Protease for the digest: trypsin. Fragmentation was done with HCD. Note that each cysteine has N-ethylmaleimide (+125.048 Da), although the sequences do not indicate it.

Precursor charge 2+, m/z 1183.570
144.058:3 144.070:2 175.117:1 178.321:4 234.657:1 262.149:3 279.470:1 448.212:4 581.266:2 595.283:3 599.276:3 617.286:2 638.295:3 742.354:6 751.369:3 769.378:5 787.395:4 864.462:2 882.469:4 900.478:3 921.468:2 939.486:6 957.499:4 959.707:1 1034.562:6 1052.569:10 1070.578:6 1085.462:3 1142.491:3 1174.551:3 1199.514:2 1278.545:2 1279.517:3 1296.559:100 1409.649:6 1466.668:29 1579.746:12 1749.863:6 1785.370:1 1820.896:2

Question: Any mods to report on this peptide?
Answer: No.

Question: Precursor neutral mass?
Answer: (m/z − 1.00728) × 2 = 2365.125 Da.

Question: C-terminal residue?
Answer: R, arginine.

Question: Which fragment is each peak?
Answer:
m/z 175.117: y1
m/z 262.149: y2
m/z 448.212: y4
m/z 595.283: y5
m/z 599.276: b8-18
m/z 617.286: b8
m/z 742.354: y6
m/z 769.378: b10-18
m/z 787.395: b10
m/z 882.469: b11-18
m/z 900.478: b11
m/z 939.486: b12-18
m/z 957.499: b12
m/z 1052.569: b13-18
m/z 1070.578: b13
m/z 1085.462: y10
m/z 1142.491: y11
m/z 1174.551: p-18^2+
m/z 1199.514: y12
m/z 1278.545: y13-18
m/z 1279.517: y13-17
m/z 1296.559: y13
m/z 1409.649: y14
m/z 1466.668: y15
m/z 1579.746: y16
m/z 1749.863: y18
m/z 1820.896: y19

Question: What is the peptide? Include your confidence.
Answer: TTTGAGGAGLLGLPGGGGNDFFGESR
Conf.: firm

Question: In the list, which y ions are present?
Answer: y1, y2, y4, y5, y6, y10, y11, y12, y13, y14, y15, y16, y18 and y19.

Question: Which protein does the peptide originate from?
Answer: Cation-transporting ATPase (AAT19DRAFT_16275, A0A2T0A679, Rhodotorula toruloides), residues 201 to 226; the same sequence is also encoded elsewhere (other genes: 2).

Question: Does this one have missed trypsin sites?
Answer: No missed cleavages.

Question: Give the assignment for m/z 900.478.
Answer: Peak m/z 900.478 -> b11: the first 11 residues (TTTGAGGAGLL), charge 1+.